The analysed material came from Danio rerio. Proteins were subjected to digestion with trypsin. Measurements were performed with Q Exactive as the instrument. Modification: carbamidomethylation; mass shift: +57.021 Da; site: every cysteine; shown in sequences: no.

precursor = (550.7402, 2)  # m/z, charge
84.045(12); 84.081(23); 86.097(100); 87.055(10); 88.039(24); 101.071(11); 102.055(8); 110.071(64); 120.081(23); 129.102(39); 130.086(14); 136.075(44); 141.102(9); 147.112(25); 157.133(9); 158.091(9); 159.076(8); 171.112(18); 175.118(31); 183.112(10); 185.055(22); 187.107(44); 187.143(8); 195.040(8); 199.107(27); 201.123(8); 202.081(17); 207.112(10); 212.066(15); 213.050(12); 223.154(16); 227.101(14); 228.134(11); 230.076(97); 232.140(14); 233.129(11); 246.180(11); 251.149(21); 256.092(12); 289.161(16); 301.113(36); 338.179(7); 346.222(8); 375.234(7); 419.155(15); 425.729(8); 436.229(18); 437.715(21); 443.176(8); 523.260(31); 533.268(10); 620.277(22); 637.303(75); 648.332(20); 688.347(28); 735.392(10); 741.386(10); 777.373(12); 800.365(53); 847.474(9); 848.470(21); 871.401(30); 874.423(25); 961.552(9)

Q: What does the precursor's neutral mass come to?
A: First m/z − 1.00728, then × 2: 1099.466 Da.

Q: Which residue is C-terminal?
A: Arginine (R)

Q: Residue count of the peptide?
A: A total of 10 residues.

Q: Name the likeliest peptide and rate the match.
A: {"DNAYNSFGGR": "confident"}

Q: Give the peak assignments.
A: y1 = 175.118, y2 = 232.140, y3 = 289.161, y4 = 436.229, y5 = 523.260, y6 = 637.303, y7 = 800.365, y8 = 871.401, b2 = 230.076, b3 = 301.113, y1-NH3 = 158.091, y6-NH3 = 620.277, b2-H2O = 212.066, b2-NH3 = 213.050, a1 = 88.039, a2 = 202.081, imm. N = 87.055, imm. F = 120.081, imm. Y = 136.075

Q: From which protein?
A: RNA helicase (ddx3xb, A0A8M2BG36), residues 129 to 138.

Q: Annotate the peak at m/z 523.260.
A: m/z: 523.260 | Ion: y5 | Description: the last 5 residues (SFGGR), charge 1+

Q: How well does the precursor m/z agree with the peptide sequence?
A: Calculated m/z 550.7414 implies an error of -2.2 ppm.

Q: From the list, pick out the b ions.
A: b2 and b3.